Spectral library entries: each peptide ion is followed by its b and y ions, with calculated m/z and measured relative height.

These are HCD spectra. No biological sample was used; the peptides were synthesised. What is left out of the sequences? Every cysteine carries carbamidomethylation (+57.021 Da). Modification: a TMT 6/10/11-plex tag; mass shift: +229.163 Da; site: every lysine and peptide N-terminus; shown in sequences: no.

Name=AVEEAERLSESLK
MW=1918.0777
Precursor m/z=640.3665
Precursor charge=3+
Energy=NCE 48
m/z | Abundance | label
:-: | :-: | :-:
301.207 | 100 | b1
376.276 | 78 | y1
400.276 | 57 | b2
489.360 | 22 | y2
507.775 | 7 | b7^2
529.318 | 60 | b3
531.329 | 7 | y7^2
576.392 | 30 | y3
607.833 | 1 | b9^2
631.369 | 10 | y9^2
658.361 | 73 | b4
672.354 | 4 | b10^2
695.891 | 3 | y10^2
705.434 | 10 | y4
729.398 | 31 | b5
760.412 | 2 | y11^2
792.466 | 17 | y5
809.946 | 2 | y12^2
858.441 | 14 | b6
905.551 | 9 | y6

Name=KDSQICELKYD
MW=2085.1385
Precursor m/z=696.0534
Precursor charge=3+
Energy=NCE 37
m/z | Abundance | label
:-: | :-: | :-:
134.045 | 2 | y1
294.218 | 8 | b1^2
297.108 | 3 | y2
351.731 | 100 | b2^2
395.247 | 26 | b3^2
459.276 | 81 | b4^2
515.818 | 26 | b5^2
587.428 | 6 | b1
595.834 | 29 | b6^2
654.366 | 34 | y3
660.355 | 51 | b7^2
702.455 | 18 | b2
716.897 | 14 | b8^2
767.450 | 26 | y4
789.487 | 6 | b3
896.493 | 17 | y5
917.546 | 14 | b4
1030.630 | 6 | b5
1056.523 | 24 | y6
1169.607 | 7 | y7
1190.660 | 2 | b6
1319.703 | 6 | b7
1384.698 | 5 | y9

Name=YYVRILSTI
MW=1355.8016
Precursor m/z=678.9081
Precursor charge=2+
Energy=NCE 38
m/z | Abundance | label
:-: | :-: | :-:
132.102 | 17 | y1
233.150 | 65 | y2
320.182 | 11 | y3
393.234 | 87 | b1
406.237 | 100 | b4^2
462.779 | 24 | b5^2
519.321 | 24 | b6^2
556.297 | 96 | b2
562.837 | 52 | b7^2
613.361 | 72 | b8^2
655.365 | 70 | b3
702.451 | 17 | y6
801.519 | 24 | y7
964.583 | 76 | y8

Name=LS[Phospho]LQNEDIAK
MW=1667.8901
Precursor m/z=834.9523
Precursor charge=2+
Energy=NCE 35
m/z | Abundance | label
:-: | :-: | :-:
343.254 | 73 | b1
376.276 | 92 | y1
447.313 | 71 | y2
510.253 | 8 | b2
560.397 | 100 | y3
675.424 | 34 | y4
751.395 | 7 | b4
804.466 | 19 | y5
918.509 | 25 | y6
1046.568 | 15 | y7
1109.508 | 6 | b7
1159.652 | 13 | y8

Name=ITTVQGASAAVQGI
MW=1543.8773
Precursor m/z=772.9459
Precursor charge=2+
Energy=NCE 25
m/z | Abundance | label
:-: | :-: | :-:
132.102 | 11 | y1
317.182 | 100 | y3
343.254 | 7 | b1
416.250 | 33 | y4
444.302 | 4 | b2
487.287 | 11 | y5
545.350 | 7 | b3
558.325 | 7 | y6
644.418 | 30 | b4
645.357 | 7 | y7
829.498 | 15 | b6
900.535 | 52 | b7
987.567 | 30 | b8
1058.604 | 37 | b9
1129.641 | 85 | b10
1228.710 | 100 | b11

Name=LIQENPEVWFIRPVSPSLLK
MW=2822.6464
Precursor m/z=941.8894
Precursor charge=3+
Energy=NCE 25
m/z | Abundance | label
:-: | :-: | :-:
343.254 | 33 | b1
376.276 | 33 | y1
456.338 | 33 | b2
713.440 | 33 | b4
877.993 | 100 | b12^2
886.045 | 67 | y13^2
926.520 | 33 | b13^2
999.093 | 67 | y15^2
1053.578 | 67 | b7
1056.114 | 67 | y16^2
1069.682 | 67 | y8
1120.636 | 33 | y17^2
1184.665 | 100 | y18^2
1241.207 | 67 | y19^2

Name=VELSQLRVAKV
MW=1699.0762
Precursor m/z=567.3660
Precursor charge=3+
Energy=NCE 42
m/z | Abundance | label
:-: | :-: | :-:
118.086 | 2 | y1
329.239 | 47 | b1
401.279 | 4 | y5^2
457.821 | 11 | y6^2
458.281 | 94 | b2
475.344 | 45 | y2
521.850 | 4 | y7^2
528.324 | 35 | b7^2
546.381 | 100 | y3
565.366 | 10 | y8^2
571.365 | 68 | b3
613.377 | 7 | b9^2
621.908 | 39 | y9^2
645.450 | 71 | y4
658.397 | 51 | b4
686.430 | 47 | y10^2
786.456 | 58 | b5
801.551 | 3 | y5
899.540 | 11 | b6
1042.693 | 2 | y7
1055.641 | 2 | b7
1129.725 | 5 | y8
1225.747 | 5 | b9
1242.810 | 3 | y9